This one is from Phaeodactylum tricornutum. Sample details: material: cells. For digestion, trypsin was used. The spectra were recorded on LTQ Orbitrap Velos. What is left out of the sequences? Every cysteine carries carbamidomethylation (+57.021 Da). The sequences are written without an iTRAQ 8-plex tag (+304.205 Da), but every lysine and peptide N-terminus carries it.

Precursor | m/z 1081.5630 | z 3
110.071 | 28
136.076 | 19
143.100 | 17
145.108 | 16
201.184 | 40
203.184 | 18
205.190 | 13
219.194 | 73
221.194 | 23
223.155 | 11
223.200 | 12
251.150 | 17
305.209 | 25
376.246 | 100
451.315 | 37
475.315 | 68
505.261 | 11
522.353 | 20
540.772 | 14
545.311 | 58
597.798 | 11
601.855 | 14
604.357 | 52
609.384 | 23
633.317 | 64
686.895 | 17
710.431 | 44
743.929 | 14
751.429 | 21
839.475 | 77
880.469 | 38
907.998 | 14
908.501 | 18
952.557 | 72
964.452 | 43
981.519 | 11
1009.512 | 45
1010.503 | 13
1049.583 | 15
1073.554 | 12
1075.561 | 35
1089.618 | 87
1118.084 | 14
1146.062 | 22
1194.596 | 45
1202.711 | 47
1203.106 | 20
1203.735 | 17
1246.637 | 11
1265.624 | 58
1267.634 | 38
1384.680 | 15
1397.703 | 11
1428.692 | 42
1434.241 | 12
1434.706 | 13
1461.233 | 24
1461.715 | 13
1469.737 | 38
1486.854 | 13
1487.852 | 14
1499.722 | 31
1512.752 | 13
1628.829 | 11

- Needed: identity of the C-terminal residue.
  K (lysine).

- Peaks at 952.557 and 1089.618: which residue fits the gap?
  That is a gap of 137.061, so it matches histidine (H) (residue mass 137.059).

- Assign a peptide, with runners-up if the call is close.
  AVEFEEANAYAQENGILHLETSAK
Assignment confidence: near certain, 99%
Next best: n/a

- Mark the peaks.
  451.315: y1, 522.353: y2, 609.384: y3, 710.431: y4, 839.475: y5, 952.557: y6, 1089.618: y7, 545.311: y7^2, 1202.711: y8, 601.855: y8^2, 1486.854: y11, 743.929: y11^2, 907.998: y14^2, 1246.637: y20^2, 1384.680: y22^2, 376.246: b1, 475.315: b2, 604.357: b3, 751.429: b4, 880.469: b5, 1009.512: b6, 1194.596: b8, 1265.624: b9, 1428.692: b10, 1499.722: b11, 1146.062: b18^2, 1073.554: y17-NH3^2, 981.519: a6, 1075.561: prec-H2O^3, 223.155: int LH-CO, 251.150: int LH, 110.071: imm(H), 136.076: imm(Y), 305.209: intact tag, 908.501: y14^2 isotope, 1487.852: y11 isotope

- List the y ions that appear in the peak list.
  y1, y2, y3, y4, y5, y6, y7, y8, y11, y14, y20 and y22.

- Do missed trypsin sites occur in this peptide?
  The peptide contains none.

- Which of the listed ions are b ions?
  b1, b2, b3, b4, b5, b6, b8, b9, b10, b11 and b18.